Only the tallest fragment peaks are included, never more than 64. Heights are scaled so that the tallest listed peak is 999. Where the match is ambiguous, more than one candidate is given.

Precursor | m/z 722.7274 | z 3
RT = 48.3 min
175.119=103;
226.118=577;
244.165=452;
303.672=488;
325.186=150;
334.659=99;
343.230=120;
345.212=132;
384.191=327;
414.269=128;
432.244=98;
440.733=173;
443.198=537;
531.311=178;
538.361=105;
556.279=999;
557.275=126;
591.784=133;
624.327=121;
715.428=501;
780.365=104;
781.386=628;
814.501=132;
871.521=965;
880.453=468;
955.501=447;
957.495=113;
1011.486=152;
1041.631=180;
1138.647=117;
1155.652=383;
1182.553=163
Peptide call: GRNDIPQVMNGLGVAIVSTPK
Match probability: 99%
PTMs: none | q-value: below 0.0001 | Neutral mass: 2165.160 Da
Annotated peaks: y2 at 244.165 | y3 at 345.212 | y4 at 432.244 | y5 at 531.311 | y7 at 715.428 | y8 at 814.501 | y9 at 871.521 | y11 at 1041.631 | y12 at 1155.652 | b4 at 443.198 | b5 at 556.279 | b7 at 781.386 | b8 at 880.453 | b8^2+ at 440.733 | b9 at 1011.486 | b11 at 1182.553 | b11^2+ at 591.784 | y12-17 at 1138.647 | internal-PQ at 226.118 | internal-PQV at 325.186

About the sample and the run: The sample was taken from Burkholderia sp. H5.7(2011). Sample conditions: strain: SRS-46; genome: SAMN08567954; material: cells; treatment: uranyl nitrate; dose: 1000 µM uranium; time: 1 day; medium: 4 M medium with 0.04% yeast extract. Enzyme used for proteolysis: trypsin. MS instrument: Q Exactive.